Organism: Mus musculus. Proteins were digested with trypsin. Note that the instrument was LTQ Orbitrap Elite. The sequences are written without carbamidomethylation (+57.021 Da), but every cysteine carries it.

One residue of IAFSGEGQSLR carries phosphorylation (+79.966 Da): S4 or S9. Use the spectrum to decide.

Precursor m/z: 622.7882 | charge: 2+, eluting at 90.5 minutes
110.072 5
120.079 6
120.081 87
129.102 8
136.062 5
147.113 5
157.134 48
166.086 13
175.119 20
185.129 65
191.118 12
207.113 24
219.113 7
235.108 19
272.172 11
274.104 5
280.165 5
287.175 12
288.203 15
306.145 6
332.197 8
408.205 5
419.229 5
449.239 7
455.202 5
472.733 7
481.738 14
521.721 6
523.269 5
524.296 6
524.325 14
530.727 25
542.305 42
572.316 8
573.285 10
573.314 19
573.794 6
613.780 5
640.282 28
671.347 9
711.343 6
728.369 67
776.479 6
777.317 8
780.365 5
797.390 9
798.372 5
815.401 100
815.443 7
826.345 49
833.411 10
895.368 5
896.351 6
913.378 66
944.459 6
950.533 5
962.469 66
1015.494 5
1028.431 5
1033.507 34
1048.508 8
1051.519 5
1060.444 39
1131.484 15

A fit to b4+ at 419.229, y5+ at 640.282 and y7+ at 826.345 is obtained with S9 and not with S4. The modification resides on S9; written in full, IAFSGEGQS[Phospho]LR.

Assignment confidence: 0.99
Peak identities: 120.08: immonium F; 157.13: a2+; 175.12: y1+; 185.13: b2+; 191.12: internal-AF-CO; 207.11: internal-FS-CO; 219.11: internal-AF; 235.11: internal-FS; 274.10: internal-SGE; 288.20: y2+; 306.15: internal-AFS; 332.20: b3+; 408.21: y8-H3PO4++; 419.23: b4+; 455.20: y3+; 481.74: y9-H3PO4++; 521.72: y9-H2O++; 530.73: y9++; 542.31: y5-H3PO4+; 573.79: p-H3PO4++; 613.78: p-H2O++; 640.28: y5+; 671.35: y6-H3PO4+; 728.37: y7-H3PO4+; 815.40: y8-H3PO4+; 826.35: y7+; 895.37: y8-H2O+; 896.35: y8-NH3+; 913.38: y8+; 962.47: y9-H3PO4+; 1033.51: y10-H3PO4+; 1060.44: y9+; 1131.48: y10+